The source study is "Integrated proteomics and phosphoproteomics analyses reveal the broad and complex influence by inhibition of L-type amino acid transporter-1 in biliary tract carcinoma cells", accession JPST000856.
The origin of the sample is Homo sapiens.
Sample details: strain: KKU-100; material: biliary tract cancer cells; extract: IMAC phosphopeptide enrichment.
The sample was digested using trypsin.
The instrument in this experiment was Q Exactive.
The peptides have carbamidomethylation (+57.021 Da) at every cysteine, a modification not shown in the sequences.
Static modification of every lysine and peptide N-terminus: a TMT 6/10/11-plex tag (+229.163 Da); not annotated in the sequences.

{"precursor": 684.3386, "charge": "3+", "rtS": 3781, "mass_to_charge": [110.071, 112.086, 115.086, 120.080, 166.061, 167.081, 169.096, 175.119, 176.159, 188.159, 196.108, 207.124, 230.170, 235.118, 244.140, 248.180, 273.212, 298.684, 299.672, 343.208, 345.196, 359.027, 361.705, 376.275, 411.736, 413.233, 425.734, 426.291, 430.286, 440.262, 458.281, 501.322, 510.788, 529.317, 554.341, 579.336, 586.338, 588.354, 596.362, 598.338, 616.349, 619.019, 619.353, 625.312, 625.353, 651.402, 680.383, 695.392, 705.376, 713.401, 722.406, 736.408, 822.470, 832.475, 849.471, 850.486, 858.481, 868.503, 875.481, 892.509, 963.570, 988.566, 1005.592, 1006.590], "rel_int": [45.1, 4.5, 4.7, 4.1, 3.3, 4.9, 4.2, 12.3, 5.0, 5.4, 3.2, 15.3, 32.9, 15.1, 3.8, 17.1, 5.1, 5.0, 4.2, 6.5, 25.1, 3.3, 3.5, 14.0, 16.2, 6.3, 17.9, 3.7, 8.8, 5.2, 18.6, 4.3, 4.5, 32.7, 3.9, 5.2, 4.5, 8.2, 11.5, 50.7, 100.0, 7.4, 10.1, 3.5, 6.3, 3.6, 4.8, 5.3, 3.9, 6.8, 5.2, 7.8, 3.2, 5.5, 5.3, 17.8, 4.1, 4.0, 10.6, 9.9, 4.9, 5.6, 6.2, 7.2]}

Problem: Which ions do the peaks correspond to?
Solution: 175.119 (y1), 345.196 (b1), 458.281 (b2), 529.317 (b3), 616.349 (b4), 713.401 (b5), 425.734 (b6 2+), 510.788 (b8 2+), 244.140 (y2-H3PO4), 343.208 (y3-H3PO4), 596.362 (y5-H3PO4), 298.684 (y5-H3PO4 2+), 598.338 (b4-H2O), 695.392 (b5-H2O), 430.286 (a2), 501.322 (a3), 588.354 (a4), 207.124 (int(PH-CO)), 235.118 (int(PH)), 110.071 (immonium H), 112.086 (immonium R-NH3), 230.170 (intact tag)

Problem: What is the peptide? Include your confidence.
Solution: DLASPHLGLGS[+79.9663]PRVS[+79.9663]R
Match confidence: 99%